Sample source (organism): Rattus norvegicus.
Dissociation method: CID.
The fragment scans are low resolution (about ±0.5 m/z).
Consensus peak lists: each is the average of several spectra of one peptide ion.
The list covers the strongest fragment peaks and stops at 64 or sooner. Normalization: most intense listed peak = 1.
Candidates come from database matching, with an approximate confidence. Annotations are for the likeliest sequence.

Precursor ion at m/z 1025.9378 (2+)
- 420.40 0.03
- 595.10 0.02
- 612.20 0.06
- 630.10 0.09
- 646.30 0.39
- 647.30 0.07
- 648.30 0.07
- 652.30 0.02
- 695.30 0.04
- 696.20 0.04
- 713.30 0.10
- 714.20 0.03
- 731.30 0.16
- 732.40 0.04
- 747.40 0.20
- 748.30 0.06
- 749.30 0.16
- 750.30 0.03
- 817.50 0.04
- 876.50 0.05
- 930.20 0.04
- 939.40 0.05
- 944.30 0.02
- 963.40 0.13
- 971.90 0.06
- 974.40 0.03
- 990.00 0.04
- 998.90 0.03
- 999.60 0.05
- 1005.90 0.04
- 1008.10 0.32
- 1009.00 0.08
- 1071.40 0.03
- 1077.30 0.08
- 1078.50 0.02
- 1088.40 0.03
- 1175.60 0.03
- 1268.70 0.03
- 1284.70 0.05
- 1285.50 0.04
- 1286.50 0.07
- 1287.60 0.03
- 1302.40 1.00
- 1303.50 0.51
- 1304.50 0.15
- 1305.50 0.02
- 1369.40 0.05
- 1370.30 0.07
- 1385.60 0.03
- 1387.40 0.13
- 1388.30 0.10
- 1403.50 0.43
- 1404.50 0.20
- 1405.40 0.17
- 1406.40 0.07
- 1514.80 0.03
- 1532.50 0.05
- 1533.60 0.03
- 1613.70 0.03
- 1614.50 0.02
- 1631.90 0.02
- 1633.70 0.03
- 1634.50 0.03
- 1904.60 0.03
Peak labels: y12 1302.40, y12 isotope 1303.50, y13 1403.50, y6 646.30, y13 isotope 1404.50, y7 747.40, b7 749.30, b7-H2O 731.30, y9 963.40, b13-H2O 1387.40, b13-H2O isotope 1388.30, b6-H2O 630.10, y10 1077.30, y6 isotope 647.30, b12-H2O 1286.50, y7 isotope 748.30, y14 1532.50, y8 876.50, y15^2 817.50, y15 isotope 1634.50, y14 isotope 1533.60, b18 1904.60, y4 420.40, b10-NH3 1071.40, y13-H2O 1385.60, b9 974.40, b15-H2O 1613.70, y15 1633.70, b11 1175.60, b7 isotope 750.30, b10 1088.40, y10 isotope 1078.50
First choice: SSQDTETPQNSETPEGSEK (confidence 99%)
Molecular formula: C80H127N23O40 | Calculated mass: 2049.8611 Da | Bonds covered: 11 of 18 | Protein's organism: Rattus norvegicus